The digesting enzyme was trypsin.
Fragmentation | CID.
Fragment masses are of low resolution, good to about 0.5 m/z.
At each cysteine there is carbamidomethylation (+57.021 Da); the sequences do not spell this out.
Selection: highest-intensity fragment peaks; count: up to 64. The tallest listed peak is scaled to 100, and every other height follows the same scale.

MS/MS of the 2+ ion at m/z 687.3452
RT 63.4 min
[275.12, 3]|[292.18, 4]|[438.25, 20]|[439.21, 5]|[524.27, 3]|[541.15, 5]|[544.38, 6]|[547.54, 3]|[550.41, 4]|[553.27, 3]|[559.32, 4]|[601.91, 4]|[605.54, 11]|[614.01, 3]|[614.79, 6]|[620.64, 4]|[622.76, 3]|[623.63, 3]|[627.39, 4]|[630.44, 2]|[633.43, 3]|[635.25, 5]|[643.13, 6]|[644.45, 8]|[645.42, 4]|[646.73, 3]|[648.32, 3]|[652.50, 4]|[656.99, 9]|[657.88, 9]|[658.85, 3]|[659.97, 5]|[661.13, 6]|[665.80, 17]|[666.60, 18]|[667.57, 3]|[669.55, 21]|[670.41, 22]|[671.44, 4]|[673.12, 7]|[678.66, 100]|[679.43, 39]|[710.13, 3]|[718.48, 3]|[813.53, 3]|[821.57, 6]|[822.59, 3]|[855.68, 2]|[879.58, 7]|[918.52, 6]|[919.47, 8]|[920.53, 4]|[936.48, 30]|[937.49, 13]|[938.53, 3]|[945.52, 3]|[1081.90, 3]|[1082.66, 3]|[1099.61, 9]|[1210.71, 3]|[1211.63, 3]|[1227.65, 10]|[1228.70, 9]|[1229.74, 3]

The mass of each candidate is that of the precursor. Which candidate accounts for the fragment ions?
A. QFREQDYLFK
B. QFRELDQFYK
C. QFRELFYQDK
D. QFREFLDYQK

QFREFLDYQK, choice D.

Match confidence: 99%
Peak identities: y2 = 275.12, y3 = 438.25, y3 M+1 = 439.21, b4-17 = 544.38, y4 = 553.27, b9-18^2 = 605.54, y5-18 = 648.32, y5 = 666.60, y5 M+1 = 667.57, precursor-18^2 = 678.66, y6 = 813.53, b6 = 821.57, b6 M+1 = 822.59, b7-18 = 918.52, b7-17 = 919.47, b7-17 M+1 = 920.53, b7 = 936.48, b7 M+1 = 937.49, b8-17 = 1082.66, b8 = 1099.61, b9-17 = 1210.71, b9 = 1227.65, b9 M+1 = 1228.70